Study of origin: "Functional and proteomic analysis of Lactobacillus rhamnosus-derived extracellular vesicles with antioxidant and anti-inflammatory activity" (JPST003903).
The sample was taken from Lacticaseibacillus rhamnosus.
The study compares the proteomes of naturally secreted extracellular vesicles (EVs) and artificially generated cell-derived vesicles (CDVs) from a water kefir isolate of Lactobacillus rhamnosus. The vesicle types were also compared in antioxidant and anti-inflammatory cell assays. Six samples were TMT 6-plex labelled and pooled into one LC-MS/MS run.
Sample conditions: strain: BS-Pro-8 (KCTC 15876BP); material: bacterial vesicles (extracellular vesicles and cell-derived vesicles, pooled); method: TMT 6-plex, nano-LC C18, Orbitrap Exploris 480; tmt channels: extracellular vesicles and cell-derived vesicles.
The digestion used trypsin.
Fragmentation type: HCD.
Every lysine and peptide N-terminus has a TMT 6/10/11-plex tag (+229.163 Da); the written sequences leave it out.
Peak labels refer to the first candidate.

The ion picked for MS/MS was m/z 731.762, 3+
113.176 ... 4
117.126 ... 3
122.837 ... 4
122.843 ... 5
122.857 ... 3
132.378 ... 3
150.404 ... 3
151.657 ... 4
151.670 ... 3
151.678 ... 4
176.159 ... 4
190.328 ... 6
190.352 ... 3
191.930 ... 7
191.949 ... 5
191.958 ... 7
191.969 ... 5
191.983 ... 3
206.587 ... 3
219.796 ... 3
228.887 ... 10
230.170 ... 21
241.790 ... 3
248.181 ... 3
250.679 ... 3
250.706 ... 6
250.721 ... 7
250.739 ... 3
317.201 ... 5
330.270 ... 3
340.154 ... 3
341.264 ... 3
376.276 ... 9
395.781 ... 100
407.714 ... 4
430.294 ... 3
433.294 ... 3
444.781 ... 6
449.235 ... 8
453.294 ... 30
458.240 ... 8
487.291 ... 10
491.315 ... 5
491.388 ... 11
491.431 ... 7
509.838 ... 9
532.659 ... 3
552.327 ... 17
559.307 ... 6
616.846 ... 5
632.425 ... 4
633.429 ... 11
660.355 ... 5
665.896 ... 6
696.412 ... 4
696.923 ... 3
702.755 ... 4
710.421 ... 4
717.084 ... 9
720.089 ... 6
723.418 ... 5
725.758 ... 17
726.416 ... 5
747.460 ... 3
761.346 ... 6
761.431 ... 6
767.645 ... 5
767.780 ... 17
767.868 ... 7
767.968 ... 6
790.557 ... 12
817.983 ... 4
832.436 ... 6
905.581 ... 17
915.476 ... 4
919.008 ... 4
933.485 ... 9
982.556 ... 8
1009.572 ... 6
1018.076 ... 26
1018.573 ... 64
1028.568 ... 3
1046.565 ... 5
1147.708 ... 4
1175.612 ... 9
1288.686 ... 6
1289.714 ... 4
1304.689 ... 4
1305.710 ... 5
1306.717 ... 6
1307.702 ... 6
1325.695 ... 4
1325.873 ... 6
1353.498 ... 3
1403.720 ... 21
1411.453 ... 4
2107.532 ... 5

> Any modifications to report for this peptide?
Yes, modified as follows: deamidation on N12.

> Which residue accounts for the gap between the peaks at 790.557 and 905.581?
Measured gap 115.024 versus residue mass 115.027: a match to asparagine (N) with deamidation.

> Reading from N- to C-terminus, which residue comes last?
Lysine, symbol K.

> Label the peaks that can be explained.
[(376.276, "y1"), (790.557, "y3"), (395.781, "y3^2"), (905.581, "y4"), (453.294, "y4^2"), (509.838, "y5^2"), (1147.708, "y6"), (817.983, "y11^2"), (317.201, "b1"), (559.307, "b4"), (660.355, "b5"), (832.436, "b7"), (933.485, "b8"), (1046.565, "b9"), (1175.612, "b10"), (1288.686, "b11"), (1403.720, "b12"), (444.781, "y4-NH3^2"), (915.476, "b8-H2O"), (1028.568, "b9-H2O"), (1018.573, "a9"), (725.758, "prec-H2O^3"), (230.170, "whole tag")]

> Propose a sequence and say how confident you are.
SGNATATTIELN(+0.98)GKK
Chance of being right: 99%